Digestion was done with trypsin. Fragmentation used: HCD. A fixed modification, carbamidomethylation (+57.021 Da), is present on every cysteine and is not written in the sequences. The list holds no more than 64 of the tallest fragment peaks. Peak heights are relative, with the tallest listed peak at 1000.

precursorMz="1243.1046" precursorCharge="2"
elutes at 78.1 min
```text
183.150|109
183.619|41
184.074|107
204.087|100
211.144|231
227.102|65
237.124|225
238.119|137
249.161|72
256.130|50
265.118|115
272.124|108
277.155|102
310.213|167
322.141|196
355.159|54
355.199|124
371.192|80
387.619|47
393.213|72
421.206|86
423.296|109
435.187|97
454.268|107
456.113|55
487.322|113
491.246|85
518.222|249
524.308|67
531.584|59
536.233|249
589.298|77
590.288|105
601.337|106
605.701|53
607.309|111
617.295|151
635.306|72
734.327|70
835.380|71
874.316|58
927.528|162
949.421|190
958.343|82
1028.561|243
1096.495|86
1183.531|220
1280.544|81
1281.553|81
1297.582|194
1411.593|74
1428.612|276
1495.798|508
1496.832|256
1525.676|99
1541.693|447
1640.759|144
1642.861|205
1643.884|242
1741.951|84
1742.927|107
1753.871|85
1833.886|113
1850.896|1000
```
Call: TYGVDVPLVLMNSFNTNEDTQK
Certainty: 99%
Chemical formula: C108H169N27O38S
Calculated mass: 2484.1843 Da
Precursor mass error: +4.2 ppm
Bond coverage: 16 of 21
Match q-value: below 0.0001
Precursor neutral mass: 2484.195 Da
Peak annotations: 183.150 [int PL-CO], 211.144 [int PL], 237.124 [a2], 265.118 [b2], 272.124 [int GVD], 310.213 [int VPL], 322.141 [b3], 371.192 [int GVDV], 393.213 [a4], 421.206 [b4], 423.296 [int PLVL], 435.187 [int YGVD], 491.246 [y4], 518.222 [b5-H2O], 536.233 [b5], 607.309 [a6], 617.295 [b6-H2O], 635.306 [b6], 734.327 [y6], 835.380 [y7], 949.421 [y8], 1096.495 [y9], 1183.531 [y10], 1280.544 [y11-NH3], 1281.553 [y11-NH3 isotope], 1297.582 [y11], 1411.593 [y12-NH3], 1428.612 [y12], 1541.693 [y13], 1640.759 [y14], 1753.871 [y15], 1833.886 [y16-NH3], 1850.896 [y16]